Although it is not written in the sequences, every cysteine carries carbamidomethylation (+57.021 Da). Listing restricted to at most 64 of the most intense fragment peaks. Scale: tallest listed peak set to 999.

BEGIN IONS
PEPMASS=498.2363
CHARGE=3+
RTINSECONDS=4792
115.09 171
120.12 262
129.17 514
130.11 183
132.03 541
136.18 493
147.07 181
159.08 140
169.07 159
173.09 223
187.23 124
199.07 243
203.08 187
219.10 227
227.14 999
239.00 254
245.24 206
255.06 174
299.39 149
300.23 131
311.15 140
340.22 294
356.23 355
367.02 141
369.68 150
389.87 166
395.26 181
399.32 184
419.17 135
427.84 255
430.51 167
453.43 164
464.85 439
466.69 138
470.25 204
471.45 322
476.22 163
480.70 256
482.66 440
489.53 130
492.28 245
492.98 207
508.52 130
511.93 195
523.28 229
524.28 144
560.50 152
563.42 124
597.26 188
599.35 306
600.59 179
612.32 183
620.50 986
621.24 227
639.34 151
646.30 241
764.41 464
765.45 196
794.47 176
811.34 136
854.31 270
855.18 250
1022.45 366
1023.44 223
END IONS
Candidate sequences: {"THTCPPCPAPELL": "99%"}
Calculated monoisotopic mass: 1491.6850 Da
Bond coverage: 9 of 12
Observed mass: 1491.687 Da
Peptide ends: one end was not made by the enzyme
Interpreted peaks: 132.03 [y1], 245.24 [y2], 471.45 [y4], 639.34 [y6], 239.00 [b2], 120.12 [b2++], 340.22 [b3], 597.26 [b5], 299.39 [b5++], 854.31 [b7], 427.84 [b7++], 476.22 [b8++], 1022.45 [b9], 511.93 [b9++], 560.50 [b10++], 227.14 [y2-H2O], 492.28 [precursor-H2O+++], 1023.44 [b9 isotope]

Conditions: The sample was prepared from Homo sapiens. The sample: material: neuron-derived exosomes from blood plasma; clinical group: Parkinson disease; extract: L1CAM immunocapture, S-trap tryptic digest. Digestion: trypsin. MS instrument: Orbitrap Fusion | fragmentation: HCD. The fragment scans are low resolution (about ±0.5 m/z).